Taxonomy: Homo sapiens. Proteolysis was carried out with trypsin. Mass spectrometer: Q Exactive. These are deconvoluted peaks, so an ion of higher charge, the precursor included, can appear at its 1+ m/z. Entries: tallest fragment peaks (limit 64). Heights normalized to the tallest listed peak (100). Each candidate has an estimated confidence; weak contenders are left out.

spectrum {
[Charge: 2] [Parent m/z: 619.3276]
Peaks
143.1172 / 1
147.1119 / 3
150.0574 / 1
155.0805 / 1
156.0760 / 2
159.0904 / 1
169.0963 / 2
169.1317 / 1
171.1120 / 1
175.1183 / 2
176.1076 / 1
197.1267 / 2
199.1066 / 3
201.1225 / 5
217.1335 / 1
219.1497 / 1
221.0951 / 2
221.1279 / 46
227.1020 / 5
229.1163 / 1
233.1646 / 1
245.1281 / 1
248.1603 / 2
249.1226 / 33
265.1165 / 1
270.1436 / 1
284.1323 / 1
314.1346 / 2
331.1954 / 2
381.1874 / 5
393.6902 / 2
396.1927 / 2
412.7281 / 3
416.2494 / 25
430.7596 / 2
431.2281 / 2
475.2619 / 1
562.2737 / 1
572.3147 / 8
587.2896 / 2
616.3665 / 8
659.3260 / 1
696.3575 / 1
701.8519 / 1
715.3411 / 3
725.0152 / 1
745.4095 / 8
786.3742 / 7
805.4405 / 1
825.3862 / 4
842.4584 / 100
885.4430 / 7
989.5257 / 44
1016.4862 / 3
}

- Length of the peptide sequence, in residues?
  11 amino acid residues.

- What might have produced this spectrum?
  TFFPESLPATK
Confidence: near certain

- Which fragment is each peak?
  y1+	147.11
PA internal	169.10
PE-CO internal	199.11
SL internal	201.12
FP-CO internal	217.13
a2+	221.13
PE internal	227.10
FP internal	245.13
y2+	248.16
b2+	249.12
PAT internal	270.14
PES internal	314.13
b3+	396.19
y8-H2O++	412.73
y4+	416.25
y6+	616.37
y7+	745.41
y8+	842.46
y9+	989.53

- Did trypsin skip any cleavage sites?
  Missed sites: 0.

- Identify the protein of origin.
  Dynamin-binding protein (DNMBP, Q6XZF7), residues 1236 to 1246.